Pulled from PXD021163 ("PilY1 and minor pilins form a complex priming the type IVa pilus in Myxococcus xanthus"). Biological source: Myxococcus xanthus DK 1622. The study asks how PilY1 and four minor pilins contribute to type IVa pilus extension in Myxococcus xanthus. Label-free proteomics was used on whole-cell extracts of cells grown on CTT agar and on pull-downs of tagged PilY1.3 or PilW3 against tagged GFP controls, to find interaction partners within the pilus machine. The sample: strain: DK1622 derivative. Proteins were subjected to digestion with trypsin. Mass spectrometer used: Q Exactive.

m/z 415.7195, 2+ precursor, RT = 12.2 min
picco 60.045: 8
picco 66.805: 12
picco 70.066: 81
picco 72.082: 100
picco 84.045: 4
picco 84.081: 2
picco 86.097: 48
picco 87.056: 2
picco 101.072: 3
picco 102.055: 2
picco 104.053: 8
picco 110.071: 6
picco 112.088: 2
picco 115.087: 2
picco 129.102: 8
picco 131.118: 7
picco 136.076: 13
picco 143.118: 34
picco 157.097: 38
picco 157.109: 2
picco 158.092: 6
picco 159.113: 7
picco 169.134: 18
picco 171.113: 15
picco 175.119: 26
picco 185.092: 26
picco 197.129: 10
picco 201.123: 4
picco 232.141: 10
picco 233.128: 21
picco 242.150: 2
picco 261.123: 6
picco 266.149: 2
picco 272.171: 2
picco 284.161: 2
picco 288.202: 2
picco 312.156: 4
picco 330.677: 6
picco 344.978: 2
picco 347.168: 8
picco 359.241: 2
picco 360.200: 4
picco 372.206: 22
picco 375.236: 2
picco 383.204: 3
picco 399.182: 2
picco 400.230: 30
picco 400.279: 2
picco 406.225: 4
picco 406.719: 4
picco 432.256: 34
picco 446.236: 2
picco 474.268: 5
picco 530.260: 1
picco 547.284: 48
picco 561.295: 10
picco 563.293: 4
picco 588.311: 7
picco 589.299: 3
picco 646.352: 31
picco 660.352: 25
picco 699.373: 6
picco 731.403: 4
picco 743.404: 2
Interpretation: SPVDGSLR (confidence 90%)
PTMs: none
Molecular formula: C34H59N11O13
Precursor mass error: -5.9 ppm
Share of listed intensity explained: 64%
Cleavages seen: 7 of 7
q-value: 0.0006
From protein: Chalcone isomerase domain-containing protein (MXAN_4947, Q1D2M0)
Residues: 171-178
Taxon: Myxococcus xanthus
Precursor neutral mass: 829.424 Da
Residues the ladder does not order: none
Explained peaks: 175.119 is y1; 288.202 is y2; 375.236 is y3; 432.256 is y4; 547.284 is y5; 646.352 is y6; 743.404 is y7; 372.206 is y7++; 185.092 is b2; 284.161 is b3; 157.109 is y1-H2O; 158.092 is y1-NH3; 530.260 is y5-NH3; 266.149 is b3-H2O; 60.045 is a1; 157.097 is a2; 406.719 is parent-H2O++; 169.134 is internal-PV-CO; 197.129 is internal-PV; 201.123 is internal-SL; 312.156 is internal-PVD; 70.066 is imm. P; 72.082 is imm. V; 86.097 is imm. L/I; 112.088 is imm. R-NH3